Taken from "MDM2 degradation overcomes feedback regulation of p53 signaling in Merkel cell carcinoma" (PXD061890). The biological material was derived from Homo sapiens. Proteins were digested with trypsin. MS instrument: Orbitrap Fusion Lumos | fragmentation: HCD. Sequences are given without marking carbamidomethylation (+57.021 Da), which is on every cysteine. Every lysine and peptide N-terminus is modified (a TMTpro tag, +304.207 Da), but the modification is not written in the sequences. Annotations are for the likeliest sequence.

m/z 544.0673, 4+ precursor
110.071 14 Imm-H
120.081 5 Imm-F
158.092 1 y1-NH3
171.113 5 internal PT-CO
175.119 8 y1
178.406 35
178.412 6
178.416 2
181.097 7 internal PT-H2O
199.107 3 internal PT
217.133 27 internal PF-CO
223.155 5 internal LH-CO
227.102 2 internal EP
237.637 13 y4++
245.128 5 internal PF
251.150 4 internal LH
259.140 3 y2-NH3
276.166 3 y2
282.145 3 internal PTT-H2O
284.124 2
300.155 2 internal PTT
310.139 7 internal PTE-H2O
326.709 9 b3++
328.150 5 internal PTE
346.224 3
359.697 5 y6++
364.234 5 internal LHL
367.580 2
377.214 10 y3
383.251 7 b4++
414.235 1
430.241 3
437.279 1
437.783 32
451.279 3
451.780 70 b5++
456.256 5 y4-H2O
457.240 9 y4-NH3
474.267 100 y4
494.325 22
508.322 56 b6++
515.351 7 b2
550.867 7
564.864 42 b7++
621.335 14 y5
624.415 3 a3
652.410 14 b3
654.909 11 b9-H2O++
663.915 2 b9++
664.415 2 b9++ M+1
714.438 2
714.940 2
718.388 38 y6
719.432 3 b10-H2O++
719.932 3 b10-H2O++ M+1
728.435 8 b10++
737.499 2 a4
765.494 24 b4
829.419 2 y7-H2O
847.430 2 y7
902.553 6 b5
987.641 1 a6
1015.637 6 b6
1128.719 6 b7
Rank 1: PLHLHIIPTEPFPTTR - 0.99
Mods: only the fixed ones
Formula: C96[13C]7H162N24[15N]2O25
Monoisotopic mass: 2172.2380 Da
Precursor error: +1.0 ppm
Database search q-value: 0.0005
Protein: RNA helicase aquarius (AQR, O60306)
Residues: 1327-1342
Stretches of unproven order: P1-L2, P8-T9